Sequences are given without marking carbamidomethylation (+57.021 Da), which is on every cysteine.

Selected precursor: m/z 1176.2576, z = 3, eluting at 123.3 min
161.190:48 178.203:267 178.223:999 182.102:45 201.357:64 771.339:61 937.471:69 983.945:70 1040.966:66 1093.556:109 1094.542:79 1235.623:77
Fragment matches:
- y9, 937.47
- b17++, 983.95
- y11, 1093.56
- y22-NH3++, 1094.54
- b10, 1235.62
Proposed peptides:
1. DFIK(gg)NMITGTSQADCAVLIVAAGVGEFEAGISK | low
Measured neutral mass: 3525.751 Da

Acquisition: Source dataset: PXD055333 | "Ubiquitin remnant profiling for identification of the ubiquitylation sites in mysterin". The sample derives from Homo sapiens. Conditions of this sample: strain: HEK293T; material: cells; genotype: mysterin RING finger mutant (H4014N) overexpression; extract: K-ε-GG ubiquitin remnant peptide enrichment. Digestion: trypsin. Instrument: Orbitrap Fusion Lumos, HCD.